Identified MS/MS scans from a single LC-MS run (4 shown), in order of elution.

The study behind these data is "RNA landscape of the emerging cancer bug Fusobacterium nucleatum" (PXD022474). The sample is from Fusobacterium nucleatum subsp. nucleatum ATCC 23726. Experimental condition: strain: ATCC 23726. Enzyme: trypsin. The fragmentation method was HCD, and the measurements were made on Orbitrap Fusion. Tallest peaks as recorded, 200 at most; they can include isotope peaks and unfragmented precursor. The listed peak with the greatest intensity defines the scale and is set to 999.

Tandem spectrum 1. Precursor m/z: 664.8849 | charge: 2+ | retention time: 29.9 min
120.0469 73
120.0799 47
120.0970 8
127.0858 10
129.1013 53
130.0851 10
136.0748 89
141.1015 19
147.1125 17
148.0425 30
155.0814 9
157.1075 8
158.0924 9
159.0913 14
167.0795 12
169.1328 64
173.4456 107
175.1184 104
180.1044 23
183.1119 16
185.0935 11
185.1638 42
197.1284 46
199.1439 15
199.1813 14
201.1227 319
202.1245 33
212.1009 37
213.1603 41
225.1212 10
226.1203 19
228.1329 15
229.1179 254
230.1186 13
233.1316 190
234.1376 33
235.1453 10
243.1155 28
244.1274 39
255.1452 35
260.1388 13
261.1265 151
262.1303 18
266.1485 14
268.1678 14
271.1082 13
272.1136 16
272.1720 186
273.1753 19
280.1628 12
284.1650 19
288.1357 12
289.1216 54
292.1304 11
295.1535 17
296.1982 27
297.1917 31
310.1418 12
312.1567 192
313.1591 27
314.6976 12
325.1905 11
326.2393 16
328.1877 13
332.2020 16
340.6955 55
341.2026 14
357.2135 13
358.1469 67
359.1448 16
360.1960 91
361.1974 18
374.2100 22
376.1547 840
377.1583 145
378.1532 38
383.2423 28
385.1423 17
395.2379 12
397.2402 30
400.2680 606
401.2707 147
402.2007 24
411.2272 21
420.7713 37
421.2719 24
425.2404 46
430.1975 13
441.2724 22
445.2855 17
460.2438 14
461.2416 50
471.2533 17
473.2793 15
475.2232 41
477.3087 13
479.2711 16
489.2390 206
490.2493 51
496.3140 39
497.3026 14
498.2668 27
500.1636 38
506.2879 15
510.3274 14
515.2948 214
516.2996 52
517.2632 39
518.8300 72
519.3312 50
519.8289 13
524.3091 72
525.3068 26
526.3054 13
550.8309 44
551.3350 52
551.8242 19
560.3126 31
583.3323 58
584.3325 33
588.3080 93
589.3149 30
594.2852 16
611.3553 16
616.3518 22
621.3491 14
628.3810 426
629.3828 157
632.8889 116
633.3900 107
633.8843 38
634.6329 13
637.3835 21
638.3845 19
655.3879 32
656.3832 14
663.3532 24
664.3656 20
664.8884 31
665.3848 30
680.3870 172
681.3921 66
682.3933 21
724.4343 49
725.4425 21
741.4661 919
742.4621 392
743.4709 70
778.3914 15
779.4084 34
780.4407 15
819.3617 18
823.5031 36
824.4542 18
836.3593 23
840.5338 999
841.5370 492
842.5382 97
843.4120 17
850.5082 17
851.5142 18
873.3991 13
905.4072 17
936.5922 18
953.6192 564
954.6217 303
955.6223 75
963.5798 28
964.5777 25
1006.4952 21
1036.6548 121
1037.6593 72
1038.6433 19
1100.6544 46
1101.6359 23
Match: DLM[Oxidation]IVILDKPR
Confidence: very high
Calculated monoisotopic mass: 1327.7534 Da
Error: +1.4 ppm
Explained intensity: 75%
Precursor neutral mass: 1327.755 Da
Interpreted peaks: 175.1184: y1 +R | 272.1720: y2 +P | 400.2680: y3 +K | 515.2948: y4 +D | 628.3810: y5 +L | 741.4661: y6 +I | 840.5338: y7 +V | 420.7713: y7^2+ | 953.6192: y8 +I | 477.3087: y8^2+ | 1100.6544: y9 +M[Oxidation] | 550.8309: y9^2+ | 229.1179: b2 +DL | 376.1547: b3 +M[Oxidation] | 489.2390: b4 +I | 588.3080: b5 +V | 157.1075: y1-18 | 158.0924: y1-17 | 255.1452: y2-17 | 383.2423: y3-17 | 498.2668: y4-17 | 611.3553: y5-17 | 724.4343: y6-17 | 823.5031: y7-17 | 936.5922: y8-17 | 1036.6548: y9-64 | 518.8300: y9-64^2+ | 312.1567: b3-64 | 358.1469: b3-18 | 425.2404: b4-64 | 524.3091: b5-64 | 201.1227: a2 | 461.2416: a4 | 560.3126: a5 | 632.8889: precursor-64^2+ | 664.8884: precursor^2+ | 185.1638: int. IV-28 | 213.1603: int. IV | 233.1316: int. LM[Oxidation]-28 | 261.1265: int. LM[Oxidation] | 357.2135: int. LDK | 360.1960: int. M[Oxidation]IV | 374.2100: int. LM[Oxidation]I | 441.2724: int. VILD | 473.2793: int. LM[Oxidation]IV | 202.1245: a2 isotope | 230.1186: b2 isotope | 234.1376: int. LM[Oxidation]-28 isotope | 262.1303: int. LM[Oxidation] isotope | 273.1753: y2 isotope | 313.1591: b3-64 isotope | 361.1974: int. M[Oxidation]IV isotope | 377.1583: b3 isotope | 401.2707: y3 isotope | 421.2719: y7^2+ isotope | 516.2996: y4 isotope | 519.3312: y9-64^2+ isotope | 519.8289: y9-64^2+ 2nd isotope | 551.3350: y9^2+ isotope | 589.3149: b5 isotope | 629.3828: y5 isotope | 633.3900: precursor-64^2+ isotope | 665.3848: precursor^2+ isotope | 725.4425: y6-17 isotope | 841.5370: y7 isotope | 842.5382: y7 2nd isotope | 954.6217: y8 isotope | 955.6223: y8 2nd isotope | 1037.6593: y9-64 isotope

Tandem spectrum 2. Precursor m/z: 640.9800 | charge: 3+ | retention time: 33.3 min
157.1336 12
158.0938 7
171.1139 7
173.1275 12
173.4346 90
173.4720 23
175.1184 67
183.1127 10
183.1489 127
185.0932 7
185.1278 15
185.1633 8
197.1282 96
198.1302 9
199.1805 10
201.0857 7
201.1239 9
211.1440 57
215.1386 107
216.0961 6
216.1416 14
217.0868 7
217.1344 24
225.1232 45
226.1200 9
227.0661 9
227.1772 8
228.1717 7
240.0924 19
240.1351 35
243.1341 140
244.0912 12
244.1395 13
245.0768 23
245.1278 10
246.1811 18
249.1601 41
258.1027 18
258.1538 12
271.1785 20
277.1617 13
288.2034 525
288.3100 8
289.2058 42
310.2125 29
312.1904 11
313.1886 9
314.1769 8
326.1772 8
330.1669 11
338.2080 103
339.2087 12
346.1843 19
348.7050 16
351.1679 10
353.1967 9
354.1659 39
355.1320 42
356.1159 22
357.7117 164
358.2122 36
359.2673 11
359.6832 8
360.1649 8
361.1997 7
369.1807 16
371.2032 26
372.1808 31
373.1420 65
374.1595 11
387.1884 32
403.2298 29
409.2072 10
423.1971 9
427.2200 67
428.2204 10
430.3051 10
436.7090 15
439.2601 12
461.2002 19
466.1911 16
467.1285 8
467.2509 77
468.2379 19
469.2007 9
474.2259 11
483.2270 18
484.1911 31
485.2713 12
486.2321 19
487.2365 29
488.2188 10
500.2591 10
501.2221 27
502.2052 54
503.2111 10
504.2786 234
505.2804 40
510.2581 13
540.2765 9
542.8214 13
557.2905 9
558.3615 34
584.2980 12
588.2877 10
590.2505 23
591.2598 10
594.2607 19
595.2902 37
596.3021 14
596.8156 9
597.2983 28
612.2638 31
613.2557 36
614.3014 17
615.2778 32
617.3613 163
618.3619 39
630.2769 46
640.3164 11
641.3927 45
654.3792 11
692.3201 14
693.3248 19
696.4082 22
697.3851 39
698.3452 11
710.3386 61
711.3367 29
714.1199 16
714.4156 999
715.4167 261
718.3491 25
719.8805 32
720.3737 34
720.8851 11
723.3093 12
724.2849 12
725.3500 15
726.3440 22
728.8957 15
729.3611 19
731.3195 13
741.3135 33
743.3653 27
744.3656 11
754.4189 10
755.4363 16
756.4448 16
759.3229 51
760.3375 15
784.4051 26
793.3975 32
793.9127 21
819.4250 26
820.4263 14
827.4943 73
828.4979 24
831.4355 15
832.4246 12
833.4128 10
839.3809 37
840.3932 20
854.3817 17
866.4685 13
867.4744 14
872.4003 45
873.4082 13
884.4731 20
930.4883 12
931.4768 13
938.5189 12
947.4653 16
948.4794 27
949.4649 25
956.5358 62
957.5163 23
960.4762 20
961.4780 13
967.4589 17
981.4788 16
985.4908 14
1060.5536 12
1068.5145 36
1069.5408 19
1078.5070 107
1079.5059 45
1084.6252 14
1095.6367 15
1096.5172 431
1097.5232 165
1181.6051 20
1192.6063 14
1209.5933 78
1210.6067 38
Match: EIELEDPFENM[Oxidation]GAALVK
Confidence: high
Calculated monoisotopic mass: 1919.9186 Da
Error: -0.2 ppm
Explained intensity: 9%
Precursor neutral mass: 1919.918 Da
Interpreted peaks: 246.1811: y2 +VK | 359.2673: y3 +L | 430.3051: y4 +A | 558.3615: y6 +GA | 353.1967: y7^2+ +M[Oxidation] | 948.4794: y9 +EN | 1192.6063: y11 +PF | 243.1341: b2 +EI | 372.1808: b3 +E | 614.3014: b5 +LE | 228.1717: y2-18 | 755.4363: y8-64 | 588.2877: y11-17^2+ | 225.1232: b2-18 | 354.1659: b3-18 | 467.2509: b4-18 | 215.1386: a2 | 216.1416: a2 isotope | 244.1395: b2 isotope | 756.4448: y8-64 isotope

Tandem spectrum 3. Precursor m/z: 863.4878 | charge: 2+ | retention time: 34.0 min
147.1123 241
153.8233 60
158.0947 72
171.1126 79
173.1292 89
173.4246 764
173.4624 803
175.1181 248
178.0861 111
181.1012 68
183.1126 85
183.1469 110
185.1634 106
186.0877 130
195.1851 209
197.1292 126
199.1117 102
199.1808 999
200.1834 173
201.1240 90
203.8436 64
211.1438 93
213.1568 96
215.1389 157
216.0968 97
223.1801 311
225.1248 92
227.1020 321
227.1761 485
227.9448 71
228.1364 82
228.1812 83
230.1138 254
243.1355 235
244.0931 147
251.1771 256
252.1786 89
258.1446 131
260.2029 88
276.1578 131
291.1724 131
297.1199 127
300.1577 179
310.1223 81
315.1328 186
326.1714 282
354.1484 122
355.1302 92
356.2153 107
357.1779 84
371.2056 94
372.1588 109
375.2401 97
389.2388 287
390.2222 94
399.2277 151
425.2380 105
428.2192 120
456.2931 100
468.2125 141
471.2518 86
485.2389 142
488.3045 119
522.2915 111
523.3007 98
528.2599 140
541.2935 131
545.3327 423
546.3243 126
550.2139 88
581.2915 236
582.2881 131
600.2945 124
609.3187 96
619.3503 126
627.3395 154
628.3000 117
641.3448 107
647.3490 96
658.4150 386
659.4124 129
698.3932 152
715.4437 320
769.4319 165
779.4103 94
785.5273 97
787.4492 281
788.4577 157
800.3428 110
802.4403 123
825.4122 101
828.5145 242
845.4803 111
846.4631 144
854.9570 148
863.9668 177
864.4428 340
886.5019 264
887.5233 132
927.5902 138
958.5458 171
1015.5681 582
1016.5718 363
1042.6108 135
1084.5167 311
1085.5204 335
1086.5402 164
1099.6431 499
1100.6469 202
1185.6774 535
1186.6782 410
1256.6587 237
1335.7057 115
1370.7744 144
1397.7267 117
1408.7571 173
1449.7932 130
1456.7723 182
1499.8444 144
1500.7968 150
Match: IIENAGIEVELGVLEK
Confidence: very high
Calculated monoisotopic mass: 1724.9560 Da
Error: +2.9 ppm
Explained intensity: 33%
Precursor neutral mass: 1724.961 Da
Interpreted peaks: 147.1123: y1 +K | 276.1578: y2 +E | 389.2388: y3 +L | 488.3045: y4 +V | 545.3327: y5 +G | 658.4150: y6 +L | 787.4492: y7 +E | 1015.5681: y9 +EV | 1185.6774: y11 +GI | 1370.7744: y13 +NA | 227.1761: b2 +II | 356.2153: b3 +E | 541.2935: b5 +NA | 258.1446: y2-18 | 769.4319: y7-18 | 581.2915: b6-17 | 199.1808: a2 | 854.9570: precursor-17^2+ | 297.1199: int. ENA-18 | 300.1577: int. GIE | 315.1328: int. ENA | 357.1779: int. IEN | 200.1834: a2 isotope | 228.1812: b2 isotope | 659.4124: y6 isotope | 788.4577: y7 isotope | 1016.5718: y9 isotope | 1186.6782: y11 isotope

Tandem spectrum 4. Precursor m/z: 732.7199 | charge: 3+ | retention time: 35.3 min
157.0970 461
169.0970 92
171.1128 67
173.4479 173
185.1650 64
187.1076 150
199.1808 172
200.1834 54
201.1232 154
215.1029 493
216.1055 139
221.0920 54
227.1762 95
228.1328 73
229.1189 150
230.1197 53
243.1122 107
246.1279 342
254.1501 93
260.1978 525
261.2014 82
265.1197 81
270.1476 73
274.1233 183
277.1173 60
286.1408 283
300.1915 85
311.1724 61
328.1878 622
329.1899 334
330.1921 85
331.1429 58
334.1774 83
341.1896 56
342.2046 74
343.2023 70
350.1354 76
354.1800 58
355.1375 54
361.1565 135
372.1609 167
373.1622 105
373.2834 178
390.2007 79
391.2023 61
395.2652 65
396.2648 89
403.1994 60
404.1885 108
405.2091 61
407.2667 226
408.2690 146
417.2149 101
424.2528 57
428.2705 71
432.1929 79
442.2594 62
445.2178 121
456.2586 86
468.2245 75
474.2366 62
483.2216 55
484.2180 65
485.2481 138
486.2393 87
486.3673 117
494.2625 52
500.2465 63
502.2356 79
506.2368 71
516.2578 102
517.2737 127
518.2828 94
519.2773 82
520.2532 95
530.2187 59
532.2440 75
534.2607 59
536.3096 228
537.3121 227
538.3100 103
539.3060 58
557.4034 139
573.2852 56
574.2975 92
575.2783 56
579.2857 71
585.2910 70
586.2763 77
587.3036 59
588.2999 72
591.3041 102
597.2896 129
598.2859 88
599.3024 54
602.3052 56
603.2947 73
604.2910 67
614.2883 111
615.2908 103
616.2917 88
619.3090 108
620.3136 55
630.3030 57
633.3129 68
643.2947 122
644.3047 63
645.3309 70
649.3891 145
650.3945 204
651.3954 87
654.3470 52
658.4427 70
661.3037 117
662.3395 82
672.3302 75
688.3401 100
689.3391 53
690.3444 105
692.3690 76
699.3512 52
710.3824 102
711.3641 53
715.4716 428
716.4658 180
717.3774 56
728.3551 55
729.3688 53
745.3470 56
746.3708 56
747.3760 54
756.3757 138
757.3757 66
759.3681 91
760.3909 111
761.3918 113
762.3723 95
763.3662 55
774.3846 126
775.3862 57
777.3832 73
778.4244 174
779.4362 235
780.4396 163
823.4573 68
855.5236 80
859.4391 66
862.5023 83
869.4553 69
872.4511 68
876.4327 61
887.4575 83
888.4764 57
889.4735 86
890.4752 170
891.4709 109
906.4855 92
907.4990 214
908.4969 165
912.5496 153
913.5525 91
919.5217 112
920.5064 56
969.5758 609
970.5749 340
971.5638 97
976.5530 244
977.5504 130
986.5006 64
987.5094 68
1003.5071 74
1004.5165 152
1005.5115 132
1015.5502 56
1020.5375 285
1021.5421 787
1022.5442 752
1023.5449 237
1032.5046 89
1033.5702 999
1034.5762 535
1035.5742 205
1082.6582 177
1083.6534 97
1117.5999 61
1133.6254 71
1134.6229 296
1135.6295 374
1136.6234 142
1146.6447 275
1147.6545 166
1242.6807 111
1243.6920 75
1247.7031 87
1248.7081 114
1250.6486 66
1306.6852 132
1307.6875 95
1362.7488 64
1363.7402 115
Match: GVEYGLASLC[Carbamidomethyl]IGGGM[Oxidation]GTALILK
Confidence: very high
Calculated monoisotopic mass: 2195.1330 Da
Error: +2.2 ppm
Explained intensity: 34%
Precursor neutral mass: 2195.138 Da
Interpreted peaks: 260.1978: y2 +LK | 373.2834: y3 +I | 486.3673: y4 +L | 557.4034: y5 +A | 658.4427: y6 +T | 715.4716: y7 +G | 862.5023: y8 +M[Oxidation] | 919.5217: y9 +G | 976.5530: y10 +G | 1033.5702: y11 +G | 1146.6447: y12 +I | 1306.6852: y13 +C[Carbamidomethyl] | 710.3824: y14^2+ +L | 1020.5375: y20^2+ | 157.0970: b2 +GV | 286.1408: b3 +E | 619.3090: b6 +YGL | 690.3444: b7 +A | 777.3832: b8 +S | 890.4752: b9 +L | 912.5496: y10-64 | 969.5758: y11-64 | 1015.5502: y11-18 | 1082.6582: y12-64 | 1242.6807: y13-64 | 645.3309: y13-17^2+ | 672.3302: b7-18 | 759.3681: b8-18 | 872.4511: b9-18 | 228.1328: int. IGG | 331.1429: int. C[Carbamidomethyl]IG | 334.1774: int. YGL | 350.1354: int. EYG | 361.1565: int. SLC[Carbamidomethyl] | 432.1929: int. ASLC[Carbamidomethyl] | 474.2366: int. SLC[Carbamidomethyl]I | 261.2014: y2 isotope | 620.3136: b6 isotope | 891.4709: b9 isotope | 913.5525: y10-64 isotope | 970.5749: y11-64 isotope | 977.5504: y10 isotope | 1034.5762: y11 isotope | 1035.5742: y11 2nd isotope | 1083.6534: y12-64 isotope | 1147.6545: y12 isotope | 1243.6920: y13-64 isotope | 1307.6875: y13 isotope